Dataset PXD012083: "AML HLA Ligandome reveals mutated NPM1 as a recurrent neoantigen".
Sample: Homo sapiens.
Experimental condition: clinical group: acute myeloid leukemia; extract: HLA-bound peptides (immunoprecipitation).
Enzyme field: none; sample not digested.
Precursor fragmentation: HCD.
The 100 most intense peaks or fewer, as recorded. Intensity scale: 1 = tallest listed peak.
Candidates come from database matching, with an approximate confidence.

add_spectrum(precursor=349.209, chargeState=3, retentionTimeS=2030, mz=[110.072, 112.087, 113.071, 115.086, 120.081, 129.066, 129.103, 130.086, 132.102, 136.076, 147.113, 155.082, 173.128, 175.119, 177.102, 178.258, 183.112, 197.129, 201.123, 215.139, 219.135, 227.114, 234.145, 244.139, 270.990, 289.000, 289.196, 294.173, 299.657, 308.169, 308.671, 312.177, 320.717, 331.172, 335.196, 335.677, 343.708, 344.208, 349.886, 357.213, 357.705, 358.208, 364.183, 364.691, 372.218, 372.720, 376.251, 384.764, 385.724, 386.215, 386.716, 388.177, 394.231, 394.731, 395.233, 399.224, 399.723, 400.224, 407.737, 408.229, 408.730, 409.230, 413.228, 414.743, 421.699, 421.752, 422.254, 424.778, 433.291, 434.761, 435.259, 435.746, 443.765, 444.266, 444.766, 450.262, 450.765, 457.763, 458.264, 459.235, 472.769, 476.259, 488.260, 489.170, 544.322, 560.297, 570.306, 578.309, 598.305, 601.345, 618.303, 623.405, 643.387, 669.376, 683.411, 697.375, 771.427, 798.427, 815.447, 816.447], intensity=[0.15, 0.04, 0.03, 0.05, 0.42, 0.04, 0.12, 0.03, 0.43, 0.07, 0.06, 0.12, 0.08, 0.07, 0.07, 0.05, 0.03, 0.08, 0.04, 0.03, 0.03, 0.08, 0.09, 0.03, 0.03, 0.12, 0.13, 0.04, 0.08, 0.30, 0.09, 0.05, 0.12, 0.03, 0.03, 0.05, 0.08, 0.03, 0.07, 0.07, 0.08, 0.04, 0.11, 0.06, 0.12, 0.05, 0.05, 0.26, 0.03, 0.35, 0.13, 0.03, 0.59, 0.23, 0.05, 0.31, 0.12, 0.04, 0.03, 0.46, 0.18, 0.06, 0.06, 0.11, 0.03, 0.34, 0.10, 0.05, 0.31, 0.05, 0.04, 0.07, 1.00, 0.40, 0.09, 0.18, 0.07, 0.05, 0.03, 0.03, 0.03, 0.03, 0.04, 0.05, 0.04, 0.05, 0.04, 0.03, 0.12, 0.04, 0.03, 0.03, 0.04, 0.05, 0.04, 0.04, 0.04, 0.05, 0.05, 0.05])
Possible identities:
* SRSQRVTVL - almost certain, 99%
Intensity explained: 26%
Protein's organism: Homo sapiens
Order taken from the database: S1-R2
Labelled peaks:
112.09	immonium R-NH3
132.10	y1
227.11	b2-NH3
244.14	b2
299.66	b5-NH3^2
308.17	b5^2
308.67	b5^2+i
331.17	b3
357.71	b6^2
358.21	b6^2+i
399.22	b7-H2O^2
399.72	b7-H2O^2+i
400.22	b7-H2O^2+2i
408.23	b7^2
408.73	b7^2+i
409.23	b7^2+2i
457.76	b8^2
458.26	b8^2+i
459.24	b4
598.31	b5-NH3
697.38	b6-NH3
798.43	b7-NH3
815.45	b7
816.45	b7+i